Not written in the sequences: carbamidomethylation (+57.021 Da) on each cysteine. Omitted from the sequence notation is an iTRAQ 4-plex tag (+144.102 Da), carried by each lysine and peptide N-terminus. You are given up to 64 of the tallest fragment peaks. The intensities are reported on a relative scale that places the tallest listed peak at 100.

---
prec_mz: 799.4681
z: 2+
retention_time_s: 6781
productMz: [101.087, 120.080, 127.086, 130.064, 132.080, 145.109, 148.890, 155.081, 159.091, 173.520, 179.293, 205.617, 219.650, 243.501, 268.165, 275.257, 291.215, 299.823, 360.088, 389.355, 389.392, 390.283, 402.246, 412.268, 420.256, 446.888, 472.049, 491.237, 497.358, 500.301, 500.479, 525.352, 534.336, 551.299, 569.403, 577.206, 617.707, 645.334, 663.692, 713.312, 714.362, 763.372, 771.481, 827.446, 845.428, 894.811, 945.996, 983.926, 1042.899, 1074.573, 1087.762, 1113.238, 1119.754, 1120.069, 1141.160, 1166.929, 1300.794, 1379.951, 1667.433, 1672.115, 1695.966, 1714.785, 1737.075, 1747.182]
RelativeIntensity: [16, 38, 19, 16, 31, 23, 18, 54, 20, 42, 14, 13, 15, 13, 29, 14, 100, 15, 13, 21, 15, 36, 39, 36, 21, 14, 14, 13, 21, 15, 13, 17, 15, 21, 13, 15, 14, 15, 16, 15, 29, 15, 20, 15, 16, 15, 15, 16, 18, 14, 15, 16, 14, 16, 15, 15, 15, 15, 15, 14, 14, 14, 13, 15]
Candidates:
#1 LPGLVFLYMEK - 0.99
PTMs: only the fixed ones; Elemental formula: C72[13C]6H124N14[15N]2O17S; Precursor error: +1.5 ppm; Bonds covered: 7 of 10; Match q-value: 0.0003; From protein: Prolargin (PRELP, P51888); Species: Homo sapiens; Order taken from the database: L1-G3, V5-F6
Fragment assignments: imm F 120.08, whole tag 145.11, internal-PGL 268.17, y1 291.22, y2-H2O 402.25, b3 412.27, y2 420.26, a4 497.36, b4 525.35, y3 551.30, y4 714.36, y5 827.45

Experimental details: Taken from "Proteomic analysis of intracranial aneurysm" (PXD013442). Taxonomy: Homo sapiens. Conditions of this sample: material: brain vessel tissue; groups in itraq mix: control and three intracranial aneurysm subgroups (pooled). Digestion was done with trypsin. Recorded with HCD fragmentation (instrument: LTQ Orbitrap).